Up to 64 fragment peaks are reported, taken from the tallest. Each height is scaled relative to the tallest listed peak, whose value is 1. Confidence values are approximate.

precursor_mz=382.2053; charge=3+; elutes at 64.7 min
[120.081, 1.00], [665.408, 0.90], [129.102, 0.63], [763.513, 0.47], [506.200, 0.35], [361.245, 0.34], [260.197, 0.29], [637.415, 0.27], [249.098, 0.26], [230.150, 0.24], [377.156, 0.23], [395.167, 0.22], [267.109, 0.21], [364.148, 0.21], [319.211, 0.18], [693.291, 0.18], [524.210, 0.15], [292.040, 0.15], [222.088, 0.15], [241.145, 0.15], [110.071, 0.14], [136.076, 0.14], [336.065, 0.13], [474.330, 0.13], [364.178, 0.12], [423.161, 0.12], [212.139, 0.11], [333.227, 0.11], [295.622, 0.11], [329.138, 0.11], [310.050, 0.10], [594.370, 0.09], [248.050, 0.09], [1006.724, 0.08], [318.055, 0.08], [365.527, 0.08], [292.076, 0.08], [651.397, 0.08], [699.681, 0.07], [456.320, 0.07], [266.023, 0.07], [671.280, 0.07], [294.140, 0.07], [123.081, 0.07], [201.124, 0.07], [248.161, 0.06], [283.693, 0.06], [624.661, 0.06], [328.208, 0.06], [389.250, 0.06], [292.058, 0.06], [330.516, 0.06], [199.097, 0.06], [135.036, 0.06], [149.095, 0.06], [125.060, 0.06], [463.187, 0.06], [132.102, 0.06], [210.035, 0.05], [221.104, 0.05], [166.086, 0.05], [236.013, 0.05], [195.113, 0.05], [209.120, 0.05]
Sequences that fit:
  EHQEFLTKL (prob. 99%)
Chemical formula: C52H81N13O16
Mass error: +1.4 ppm
Matched intensity: 35%
Bonds covered: 7 of 8
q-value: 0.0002
From protein: Centromere protein F (CENPF, P49454)
Position in protein: 1081-1089
Peak assignments: Imm-F at 120.081; b4-18 at 506.200; y3 at 361.245; y2 at 260.197; b2-18 at 249.098; b3-18 at 377.156; b3 at 395.167; b2 at 267.109; b4 at 524.210; Imm-H at 110.071; y4 at 474.330; y4-18 at 456.320; b5 at 671.280; y1 at 132.102

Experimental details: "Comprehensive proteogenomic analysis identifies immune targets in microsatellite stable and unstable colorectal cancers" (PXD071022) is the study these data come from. Biological source: Homo sapiens. Frozen tumour tissue was homogenised and lysed in CHAPS. MHC I complexes were immunoprecipitated with W6/32, eluted with acid and peptides desalted on C18 stage tips. Runs used a nanoLC Aurora 25 cm C18 column with a 106 min gradient on an Orbitrap Ascend in DDA mode. Sample conditions: material: primary tumor tissue (colon); clinical group: colorectal adenocarcinoma; extract: HLA class I peptides (W6/32 immunoprecipitation). The peptides were measured without protease digestion. Instrument | Orbitrap Ascend.